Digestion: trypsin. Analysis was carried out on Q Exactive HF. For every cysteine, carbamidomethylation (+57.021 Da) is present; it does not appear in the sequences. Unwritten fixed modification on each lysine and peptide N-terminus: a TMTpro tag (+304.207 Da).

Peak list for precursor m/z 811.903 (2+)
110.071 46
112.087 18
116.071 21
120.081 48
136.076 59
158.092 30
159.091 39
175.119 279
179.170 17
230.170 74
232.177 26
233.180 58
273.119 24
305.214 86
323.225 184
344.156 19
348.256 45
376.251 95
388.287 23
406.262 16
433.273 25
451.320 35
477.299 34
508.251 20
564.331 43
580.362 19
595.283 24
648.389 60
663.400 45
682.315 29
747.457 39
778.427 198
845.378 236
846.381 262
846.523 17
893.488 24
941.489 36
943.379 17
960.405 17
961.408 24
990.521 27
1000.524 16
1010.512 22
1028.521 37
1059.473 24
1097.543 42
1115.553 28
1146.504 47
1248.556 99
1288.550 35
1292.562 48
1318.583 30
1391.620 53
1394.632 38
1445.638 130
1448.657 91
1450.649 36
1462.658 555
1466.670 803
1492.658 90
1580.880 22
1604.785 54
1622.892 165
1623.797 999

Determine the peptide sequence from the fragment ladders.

Precursor record: m/z 811.903 | charge 2+ | neutral mass 1621.791 Da.

y series, C-terminal residue first, counted from water plus a proton (19.018):
y1 175.119: +156.101 = R
y(n) 508.251: +333.132 = a gap that may be F + W, or M(+15.99) + W (this step gives no order)
y(n) 595.283: +87.032 = S
y(n) 682.315: +87.032 = S
y(n) 845.378: +163.063 = Y
y(n) 960.405: +115.027 = D
y(n) 1059.473: +99.068 = V
y(n) 1146.504: +87.031 = S
What is left from the last y ion to MH+: 476.29 = a gap that may be A + T, after taking off the terminal +304.21 (this step gives no order)

b ladder (N-terminus first), start = proton (1.007):
b1 376.251: +375.244 = A with the terminal +304.21
b2 477.299: +101.048 = T
b3 564.331: +87.032 = S
b4 663.400: +99.069 = V
b5 778.427: +115.027 = D
b6 941.489: +163.062 = Y
b7 1028.521: +87.032 = S
b8 1115.553: +87.032 = S

So far the sequence reads ATSVDYSS[333.132 Da]R, with masses in place of the unread parts.

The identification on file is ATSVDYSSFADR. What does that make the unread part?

FAD weighs 333.132, for the gap of 333.132.
The whole peptide comes to 1621.791 Da, against 1621.791 measured.

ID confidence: 99%
Explained peaks:
m/z 175.119: y1 +R
m/z 508.251: y4 +FAD
m/z 595.283: y5 +S
m/z 682.315: y6 +S
m/z 845.378: y7 +Y
m/z 960.405: y8 +D
m/z 1059.473: y9 +V
m/z 1146.504: y10 +S
m/z 376.251: b1 +A
m/z 477.299: b2 +T
m/z 564.331: b3 +S
m/z 663.400: b4 +V
m/z 778.427: b5 +D
m/z 941.489: b6 +Y
m/z 1028.521: b7 +S
m/z 1115.553: b8 +S
m/z 158.092: y1-NH3
m/z 273.119: y2-NH3
m/z 344.156: y3-NH3
m/z 943.379: y8-NH3
m/z 1010.512: b7-H2O
m/z 1097.543: b8-H2O
m/z 348.256: a1
m/z 1000.524: a7
m/z 112.087: imm(R-NH3)
m/z 120.081: imm(F)
m/z 136.076: imm(Y)
m/z 305.214: tag ion